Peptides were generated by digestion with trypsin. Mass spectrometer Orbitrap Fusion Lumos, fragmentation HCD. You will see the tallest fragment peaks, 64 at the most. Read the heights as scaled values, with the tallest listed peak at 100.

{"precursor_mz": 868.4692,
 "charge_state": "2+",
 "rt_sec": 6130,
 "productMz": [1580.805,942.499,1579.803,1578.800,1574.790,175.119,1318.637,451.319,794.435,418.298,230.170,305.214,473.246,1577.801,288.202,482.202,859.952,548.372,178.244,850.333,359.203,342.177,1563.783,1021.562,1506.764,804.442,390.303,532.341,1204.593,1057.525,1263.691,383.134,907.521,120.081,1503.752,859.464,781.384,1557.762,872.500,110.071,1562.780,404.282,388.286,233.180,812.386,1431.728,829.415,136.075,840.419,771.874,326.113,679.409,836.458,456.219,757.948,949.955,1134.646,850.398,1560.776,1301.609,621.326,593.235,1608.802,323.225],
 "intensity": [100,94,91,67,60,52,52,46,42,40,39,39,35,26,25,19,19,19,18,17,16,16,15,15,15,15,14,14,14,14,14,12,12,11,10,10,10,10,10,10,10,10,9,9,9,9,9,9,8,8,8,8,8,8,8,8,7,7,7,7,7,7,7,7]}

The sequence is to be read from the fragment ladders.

The precursor ion (m/z 868.4692, charge 2+) has a neutral mass of 1734.924 Da.

Beginning at water plus a proton (19.018), read the y ions from the C-terminus:
y1 175.119: +156.101 = R
y3 359.203: +184.084 = a gap that fits P + S (order open)
y4 473.246: +114.043 = N
y(n) 829.415: +356.169 = a gap (residues unknown)
y(n) 942.499: +113.084 = L/I
y(n) 1057.525: +115.026 = D
y(n) 1204.593: +147.068 = F
y(n) 1318.637: +114.044 = N
Remainder from the last y ion to MH+: 417.29 = L/I with the terminal +304.21

From the N-terminus, the b series, with one proton (1.007) as its origin:
b1 418.298: +417.291 = L/I with the terminal +304.21
b2 532.341: +114.043 = N
b3 679.409: +147.068 = F
b4 794.435: +115.026 = D
b5 907.521: +113.086 = L/I
b6 1021.562: +114.041 = N
b7 1134.646: +113.084 = L/I
b8 1263.691: +129.045 = E

Together the steps give [TMTpro]-LNFDLNLEN(184.084 Da)R, with each open stretch written as its mass. Read L as L or I.

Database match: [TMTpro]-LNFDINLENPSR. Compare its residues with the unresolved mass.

184.084 Da is PS, whose residues add up to 184.085.
Calculated mass 1734.923 Da; observed 1734.924 Da.

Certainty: 99%
Assignments: 942.499 [y8], 175.119 [y1], 1318.637 [y11], 794.435 [b4], 418.298 [b1], 305.214 [whole tag], 473.246 [y4], 859.952 [prec-NH3++], 359.203 [y3], 342.177 [y3-NH3], 1021.562 [b6], 390.303 [a1], 532.341 [b2], 1204.593 [y10], 1057.525 [y9], 1263.691 [b8], 907.521 [b5], 120.081 [immonium F], 859.464 [prec-H2O++], 812.386 [y7-NH3], 829.415 [y7], 679.409 [b3], 456.219 [y4-NH3], 1134.646 [b7], 1301.609 [y11-NH3]